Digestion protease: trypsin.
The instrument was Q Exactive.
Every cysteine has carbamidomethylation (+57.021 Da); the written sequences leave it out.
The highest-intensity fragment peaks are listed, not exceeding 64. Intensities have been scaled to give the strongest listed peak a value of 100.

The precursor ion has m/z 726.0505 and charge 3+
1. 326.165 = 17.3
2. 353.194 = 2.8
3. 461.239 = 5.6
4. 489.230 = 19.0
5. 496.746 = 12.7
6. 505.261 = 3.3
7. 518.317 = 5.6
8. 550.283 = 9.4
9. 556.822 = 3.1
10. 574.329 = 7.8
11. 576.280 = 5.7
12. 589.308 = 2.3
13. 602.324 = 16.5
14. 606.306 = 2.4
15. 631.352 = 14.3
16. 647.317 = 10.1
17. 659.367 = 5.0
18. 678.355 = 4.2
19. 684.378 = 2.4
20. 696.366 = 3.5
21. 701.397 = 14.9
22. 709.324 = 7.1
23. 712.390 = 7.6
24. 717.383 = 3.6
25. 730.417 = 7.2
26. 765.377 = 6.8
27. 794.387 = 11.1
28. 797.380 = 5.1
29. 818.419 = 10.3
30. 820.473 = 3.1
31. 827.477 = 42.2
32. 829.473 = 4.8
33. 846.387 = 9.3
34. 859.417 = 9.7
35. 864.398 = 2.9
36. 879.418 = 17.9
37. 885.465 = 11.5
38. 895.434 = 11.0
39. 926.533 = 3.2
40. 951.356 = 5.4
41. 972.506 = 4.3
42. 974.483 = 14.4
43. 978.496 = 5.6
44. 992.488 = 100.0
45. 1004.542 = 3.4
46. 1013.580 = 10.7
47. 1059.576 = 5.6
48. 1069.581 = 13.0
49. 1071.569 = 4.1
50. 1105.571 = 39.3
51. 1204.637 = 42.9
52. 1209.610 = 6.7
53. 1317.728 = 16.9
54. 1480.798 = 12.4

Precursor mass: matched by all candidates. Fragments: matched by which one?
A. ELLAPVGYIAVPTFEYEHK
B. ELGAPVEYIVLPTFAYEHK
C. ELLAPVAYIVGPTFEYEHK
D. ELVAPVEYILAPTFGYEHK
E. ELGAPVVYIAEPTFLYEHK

B. Matched b and y ions stand at 1 for A, 14 for B, 1 for C, 1 for D and 2 for E.

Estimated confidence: very strong
Peak assignments: 992.488 = y8 | 1204.637 = y10 | 1105.571 = y9 | 1317.728 = y11 | 602.324 = internal-PVEYI | 974.483 = y8-H2O | 496.746 = y8^2 | 1480.798 = y12 | 794.387 = y6 | 895.434 = y7 | 647.317 = y5 | 859.417 = b8 | 709.324 = internal-PTFAYE | 576.280 = y4 | 659.367 = y11^2 | 972.506 = b9 | 1071.569 = b10